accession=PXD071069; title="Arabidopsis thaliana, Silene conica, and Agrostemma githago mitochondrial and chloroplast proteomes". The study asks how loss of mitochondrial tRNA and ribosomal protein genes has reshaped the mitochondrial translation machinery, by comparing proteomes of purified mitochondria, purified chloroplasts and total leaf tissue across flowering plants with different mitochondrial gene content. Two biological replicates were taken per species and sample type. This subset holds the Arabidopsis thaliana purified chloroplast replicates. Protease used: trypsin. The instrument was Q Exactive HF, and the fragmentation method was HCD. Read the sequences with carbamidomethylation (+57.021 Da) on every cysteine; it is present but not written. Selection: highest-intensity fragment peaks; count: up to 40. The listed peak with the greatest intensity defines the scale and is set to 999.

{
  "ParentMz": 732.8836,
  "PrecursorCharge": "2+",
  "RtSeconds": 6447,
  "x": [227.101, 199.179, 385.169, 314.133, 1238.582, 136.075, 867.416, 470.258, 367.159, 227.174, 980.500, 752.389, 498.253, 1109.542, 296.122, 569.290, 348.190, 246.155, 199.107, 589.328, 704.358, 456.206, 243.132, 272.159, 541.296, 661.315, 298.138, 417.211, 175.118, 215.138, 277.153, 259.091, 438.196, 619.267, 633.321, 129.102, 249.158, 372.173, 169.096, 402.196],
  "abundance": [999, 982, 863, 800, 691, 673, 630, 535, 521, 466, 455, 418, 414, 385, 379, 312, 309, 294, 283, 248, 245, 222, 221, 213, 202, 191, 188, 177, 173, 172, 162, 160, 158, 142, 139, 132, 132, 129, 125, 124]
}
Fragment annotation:
  175.118 y1 +R
  246.155 y2 +A
  589.328 y5 +TLE
  752.389 y6 +Y
  867.416 y7 +D
  980.500 y8 +L
  1109.542 y9 +E
  1238.582 y10 +E
  227.174 b2 +LL
  199.179 a2
  372.173 internal LEE
  136.075 imm. Y
Top hit: LLEELDYTLEAR
Estimated probability: 0.99
Share of listed intensity explained: 39%
Backbone bonds with an ion: 8 of 11
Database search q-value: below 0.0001
Neutral mass: 1463.753 Da